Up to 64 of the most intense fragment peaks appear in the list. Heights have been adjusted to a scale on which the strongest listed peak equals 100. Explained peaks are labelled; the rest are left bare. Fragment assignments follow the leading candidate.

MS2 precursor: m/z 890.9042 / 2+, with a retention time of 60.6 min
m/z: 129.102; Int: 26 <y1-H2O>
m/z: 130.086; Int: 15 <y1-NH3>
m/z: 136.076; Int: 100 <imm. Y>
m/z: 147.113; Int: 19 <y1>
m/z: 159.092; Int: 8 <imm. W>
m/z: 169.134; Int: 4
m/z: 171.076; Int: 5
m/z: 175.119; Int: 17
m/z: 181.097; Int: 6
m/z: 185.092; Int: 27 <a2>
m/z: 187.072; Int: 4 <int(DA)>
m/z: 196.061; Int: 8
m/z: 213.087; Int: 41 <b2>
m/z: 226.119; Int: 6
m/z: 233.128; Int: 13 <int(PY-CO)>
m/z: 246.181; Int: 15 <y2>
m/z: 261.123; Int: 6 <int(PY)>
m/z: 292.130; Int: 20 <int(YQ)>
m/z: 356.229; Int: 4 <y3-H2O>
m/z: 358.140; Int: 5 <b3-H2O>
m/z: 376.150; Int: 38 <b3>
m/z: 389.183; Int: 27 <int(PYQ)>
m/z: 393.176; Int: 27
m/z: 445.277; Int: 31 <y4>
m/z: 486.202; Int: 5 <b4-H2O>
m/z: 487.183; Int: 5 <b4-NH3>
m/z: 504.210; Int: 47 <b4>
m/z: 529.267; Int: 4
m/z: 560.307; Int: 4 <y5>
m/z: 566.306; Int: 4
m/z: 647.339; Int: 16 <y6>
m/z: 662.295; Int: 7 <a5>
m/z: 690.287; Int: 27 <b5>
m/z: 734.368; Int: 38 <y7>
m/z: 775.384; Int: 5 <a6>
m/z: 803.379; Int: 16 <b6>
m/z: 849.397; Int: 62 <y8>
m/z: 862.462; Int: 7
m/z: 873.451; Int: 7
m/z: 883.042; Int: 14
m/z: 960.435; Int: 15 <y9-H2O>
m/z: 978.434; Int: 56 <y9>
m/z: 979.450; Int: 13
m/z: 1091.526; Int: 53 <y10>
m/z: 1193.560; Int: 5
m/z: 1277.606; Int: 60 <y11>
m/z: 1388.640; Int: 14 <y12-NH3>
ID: DPYQWLEDSSDAQVK (0.99)
Mods: none | Molecular formula: C78H113N19O29 | Monoisotopic mass: 1779.7952 Da | Mass error: -0.7 ppm | Share of listed intensity explained: 87% | Bond coverage: 12 of 14 | Organism: Myxococcus xanthus | Measured neutral mass: 1779.794 Da | Stretches of unproven order: D1-P2, A12-Q13

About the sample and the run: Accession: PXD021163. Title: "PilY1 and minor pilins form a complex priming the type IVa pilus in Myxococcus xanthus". The material is from Myxococcus xanthus DK 1622. Experimental condition: strain: DK1622 derivative. Protease used: trypsin. Analysis was carried out on Q Exactive.